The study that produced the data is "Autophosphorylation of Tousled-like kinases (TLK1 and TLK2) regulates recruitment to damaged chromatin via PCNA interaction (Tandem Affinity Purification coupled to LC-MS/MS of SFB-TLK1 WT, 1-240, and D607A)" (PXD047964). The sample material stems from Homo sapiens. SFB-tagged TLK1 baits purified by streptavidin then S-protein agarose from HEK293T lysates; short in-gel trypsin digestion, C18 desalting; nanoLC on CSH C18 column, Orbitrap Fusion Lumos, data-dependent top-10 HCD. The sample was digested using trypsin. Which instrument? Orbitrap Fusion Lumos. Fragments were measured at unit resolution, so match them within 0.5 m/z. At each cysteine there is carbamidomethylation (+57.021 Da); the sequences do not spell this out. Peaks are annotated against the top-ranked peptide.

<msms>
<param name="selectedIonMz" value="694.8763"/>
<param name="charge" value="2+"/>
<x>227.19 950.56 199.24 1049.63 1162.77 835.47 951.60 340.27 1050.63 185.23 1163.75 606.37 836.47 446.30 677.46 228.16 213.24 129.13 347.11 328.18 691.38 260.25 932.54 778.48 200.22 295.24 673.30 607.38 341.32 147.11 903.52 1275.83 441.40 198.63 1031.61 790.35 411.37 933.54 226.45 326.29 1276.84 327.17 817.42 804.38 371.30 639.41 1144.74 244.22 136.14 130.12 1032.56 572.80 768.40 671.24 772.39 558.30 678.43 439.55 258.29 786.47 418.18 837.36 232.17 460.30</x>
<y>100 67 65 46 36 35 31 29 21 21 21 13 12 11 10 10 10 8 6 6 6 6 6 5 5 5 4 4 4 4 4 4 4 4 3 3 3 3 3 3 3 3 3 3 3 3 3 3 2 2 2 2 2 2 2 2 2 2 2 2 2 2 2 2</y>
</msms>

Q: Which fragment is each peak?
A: 227.19 b2, 950.56 y9, 199.24 a2, 1049.63 y10, 1162.77 y11, 835.47 y8, 951.60 y9 iso1, 340.27 b3, 1050.63 y10 iso1, 1163.75 y11 iso1, 606.37 y5, 836.47 y8 iso1, 446.30 y4, 677.46 y6, 129.13 y1-H2O, 260.25 y2, 932.54 y9-H2O, 778.48 y7, 607.38 y5 iso1, 147.11 y1, 1275.83 y12, 1031.61 y10-H2O, 411.37 a4, 1276.84 y12 iso1, 817.42 y8-H2O, 371.30 y3-H2O, 1144.74 y11-H2O, 678.43 y6 iso1, 439.55 b4

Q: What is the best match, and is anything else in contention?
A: {"ILLVDGTACGEIK": "almost certain, 99%"}

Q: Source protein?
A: Serine/threonine-protein kinase tousled-like 1 (TLK1, Q9UKI8), residues 592 to 604.

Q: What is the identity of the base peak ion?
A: m/z 227.19 is b2: the first 2 residues (IL), charge 1+.